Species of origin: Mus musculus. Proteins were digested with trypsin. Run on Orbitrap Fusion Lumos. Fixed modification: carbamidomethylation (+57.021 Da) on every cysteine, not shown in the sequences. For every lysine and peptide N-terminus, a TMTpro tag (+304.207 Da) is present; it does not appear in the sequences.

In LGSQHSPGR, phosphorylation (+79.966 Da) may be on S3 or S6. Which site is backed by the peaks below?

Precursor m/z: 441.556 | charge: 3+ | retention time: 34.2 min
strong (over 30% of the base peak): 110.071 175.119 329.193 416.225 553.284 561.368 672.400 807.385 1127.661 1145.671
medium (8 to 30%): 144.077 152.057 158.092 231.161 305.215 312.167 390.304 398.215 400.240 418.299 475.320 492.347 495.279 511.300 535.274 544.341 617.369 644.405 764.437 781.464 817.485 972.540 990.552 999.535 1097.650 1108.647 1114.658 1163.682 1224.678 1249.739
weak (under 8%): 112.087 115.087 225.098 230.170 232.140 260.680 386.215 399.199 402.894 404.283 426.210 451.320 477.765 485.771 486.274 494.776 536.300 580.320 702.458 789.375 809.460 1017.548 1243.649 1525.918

The modification resides on S3; written in full, LGS[Phospho]QHSPGR. Fits S3, not S6: y4 at 416.225 and y5 at 553.284.

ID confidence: 0.99
Fragment annotation: Imm-H at 110.071, Imm-R-NH3 at 112.087, y1-NH3 at 158.092, y1 at 175.119, HS internal at 225.098, y2 at 232.140, whole tag at 305.215, y3-NH3 at 312.167, y3 at 329.193, a1 at 390.304, y4-H2O at 398.215, y4-NH3 at 399.199, y4 at 416.225, b1 at 418.299, b2 at 475.320, y5-H2O at 535.274, b3-H3PO4 at 544.341, y5 at 553.284, b4-H3PO4 at 672.400, y8-H3PO4 at 807.385, b5-H3PO4 at 809.460